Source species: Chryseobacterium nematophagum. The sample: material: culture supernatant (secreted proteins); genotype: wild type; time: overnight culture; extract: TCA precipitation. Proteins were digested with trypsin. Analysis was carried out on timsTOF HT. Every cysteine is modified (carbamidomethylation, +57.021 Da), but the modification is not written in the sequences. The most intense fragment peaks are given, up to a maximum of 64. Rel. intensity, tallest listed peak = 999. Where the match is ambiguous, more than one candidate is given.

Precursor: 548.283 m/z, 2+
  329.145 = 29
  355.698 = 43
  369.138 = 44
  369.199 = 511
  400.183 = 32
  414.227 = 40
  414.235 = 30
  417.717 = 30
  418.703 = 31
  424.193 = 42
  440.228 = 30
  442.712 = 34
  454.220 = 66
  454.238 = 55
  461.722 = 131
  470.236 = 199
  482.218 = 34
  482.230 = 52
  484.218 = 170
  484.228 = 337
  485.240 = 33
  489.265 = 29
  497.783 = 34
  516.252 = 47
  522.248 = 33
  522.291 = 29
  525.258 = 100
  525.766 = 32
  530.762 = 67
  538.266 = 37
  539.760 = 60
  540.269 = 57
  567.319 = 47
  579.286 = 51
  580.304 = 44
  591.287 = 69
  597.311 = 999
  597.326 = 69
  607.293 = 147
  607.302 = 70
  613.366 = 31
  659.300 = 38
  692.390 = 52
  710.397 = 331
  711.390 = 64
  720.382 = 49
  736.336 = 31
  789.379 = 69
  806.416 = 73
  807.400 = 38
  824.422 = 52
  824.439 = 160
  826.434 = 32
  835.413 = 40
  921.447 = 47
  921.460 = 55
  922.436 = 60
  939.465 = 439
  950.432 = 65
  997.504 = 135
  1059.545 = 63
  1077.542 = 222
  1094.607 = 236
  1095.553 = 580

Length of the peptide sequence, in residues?
Residue count: 10.

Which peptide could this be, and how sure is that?
GVDNLLN[Deamidated]HGR [0.99]

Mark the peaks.
369.199 -> y3; 484.228 -> y4; 597.311 -> y5; 710.397 -> y6; 355.698 -> y6²⁺; 824.439 -> y7; 939.465 -> y8; 470.236 -> y8²⁺; 921.447 -> b9; 921.460 -> y8-H2O; 922.436 -> y8-NH3; 461.722 -> y8-NH3²⁺; 369.138 -> b4-NH3; 482.230 -> b5-NH3; 1095.553 -> precursor; 329.145 -> int(VDN)

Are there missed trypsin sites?
Missed sites: 0.

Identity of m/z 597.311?
You are looking at y5 at m/z 597.311, which corresponds to the last 5 residues (LNHGR), charge 1+.

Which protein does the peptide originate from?
Porin family protein (D1631_16400, A0A3M7TJD5), residues 102 to 111.